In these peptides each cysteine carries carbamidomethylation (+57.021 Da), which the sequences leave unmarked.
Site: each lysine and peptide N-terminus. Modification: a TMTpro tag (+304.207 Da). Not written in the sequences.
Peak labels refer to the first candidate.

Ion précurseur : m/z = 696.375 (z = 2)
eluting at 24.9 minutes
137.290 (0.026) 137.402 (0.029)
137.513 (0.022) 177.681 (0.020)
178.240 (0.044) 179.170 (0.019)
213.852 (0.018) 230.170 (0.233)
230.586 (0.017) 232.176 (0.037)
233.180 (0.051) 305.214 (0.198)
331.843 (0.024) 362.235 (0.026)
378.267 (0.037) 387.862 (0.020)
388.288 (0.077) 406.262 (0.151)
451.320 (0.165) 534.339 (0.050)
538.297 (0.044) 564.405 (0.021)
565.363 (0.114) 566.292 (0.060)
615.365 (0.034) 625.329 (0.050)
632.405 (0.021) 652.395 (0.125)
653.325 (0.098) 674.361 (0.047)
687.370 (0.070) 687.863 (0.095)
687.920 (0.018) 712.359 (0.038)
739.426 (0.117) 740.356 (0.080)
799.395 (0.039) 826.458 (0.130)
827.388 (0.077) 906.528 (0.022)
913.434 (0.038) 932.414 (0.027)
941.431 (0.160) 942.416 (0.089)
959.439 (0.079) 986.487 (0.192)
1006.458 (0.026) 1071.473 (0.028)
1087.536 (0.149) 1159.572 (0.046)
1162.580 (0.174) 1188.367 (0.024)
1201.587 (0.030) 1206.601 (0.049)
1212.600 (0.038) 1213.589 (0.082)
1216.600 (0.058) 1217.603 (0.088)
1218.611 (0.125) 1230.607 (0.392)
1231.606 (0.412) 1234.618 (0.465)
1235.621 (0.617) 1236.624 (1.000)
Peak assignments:
451.320 → y1
565.363 → y2
652.395 → y3
739.426 → y4
826.458 → y5
986.487 → y6
406.262 → b1
566.292 → b2
653.325 → b3
740.356 → b4
827.388 → b5
941.431 → b6
378.267 → a1
538.297 → a2
625.329 → a3
712.359 → a4
799.395 → a5
913.434 → a6
687.370 → precursor-H2O^2+
687.863 → precursor-NH3^2+
305.214 → tag ion
Matches:
* TCSSSNK, probability 99%
PTMs: only the fixed ones
Elemental formula: C44[13C]14H100N12[15N]4O20S
Calculated monoisotopic mass: 1390.7372 Da
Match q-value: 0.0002
Protein match: Sacsin (SACS, Q9NZJ4)
Protein positions: 1741-1747

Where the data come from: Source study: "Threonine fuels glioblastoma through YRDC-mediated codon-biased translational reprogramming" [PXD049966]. The sample is from Homo sapiens. Experimental condition: strain: GSC456; material: glioblastoma stem cells; health: glioblastoma; fraction: 04. For digestion, trypsin was used. MS/MS on Orbitrap Fusion Lumos, fragmentation by HCD.